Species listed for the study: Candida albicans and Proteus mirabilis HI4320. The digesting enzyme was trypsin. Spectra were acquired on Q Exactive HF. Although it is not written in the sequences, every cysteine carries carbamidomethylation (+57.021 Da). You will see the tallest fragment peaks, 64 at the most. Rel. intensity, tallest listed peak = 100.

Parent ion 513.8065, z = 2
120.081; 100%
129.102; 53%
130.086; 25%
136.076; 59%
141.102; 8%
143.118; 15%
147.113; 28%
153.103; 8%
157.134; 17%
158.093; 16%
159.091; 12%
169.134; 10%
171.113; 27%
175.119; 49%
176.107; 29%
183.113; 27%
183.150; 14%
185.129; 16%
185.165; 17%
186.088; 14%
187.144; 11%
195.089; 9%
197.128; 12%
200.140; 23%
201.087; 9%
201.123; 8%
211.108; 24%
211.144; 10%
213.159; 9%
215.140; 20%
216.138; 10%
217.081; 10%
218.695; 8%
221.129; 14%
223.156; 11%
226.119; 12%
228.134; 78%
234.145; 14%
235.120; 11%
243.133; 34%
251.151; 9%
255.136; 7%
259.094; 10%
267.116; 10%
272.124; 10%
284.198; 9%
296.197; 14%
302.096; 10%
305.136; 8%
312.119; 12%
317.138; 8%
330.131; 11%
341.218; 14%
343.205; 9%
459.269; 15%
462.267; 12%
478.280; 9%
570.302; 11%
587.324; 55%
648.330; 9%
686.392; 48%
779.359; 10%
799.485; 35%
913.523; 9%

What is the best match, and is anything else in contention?
LNLVQNAVR (high)

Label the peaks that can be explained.
228.134	b2
587.324	y5
175.119	y1
686.392	y6
799.485	y7
211.108	b2-NH3
200.140	a2
158.093	y1-NH3
459.269	y4
341.218	b3
570.302	y5-NH3
913.523	y8

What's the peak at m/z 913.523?
That's y8 at m/z 913.523, in other words the last 8 residues (NLVQNAVR), charge 1+.

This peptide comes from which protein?
Chromosome partition protein (mukB, B4ET39, Proteus mirabilis), residues 337 to 345.

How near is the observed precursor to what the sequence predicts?
That is an error of +0.3 ppm, since the calculated m/z is 513.8064.

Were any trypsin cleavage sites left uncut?
No.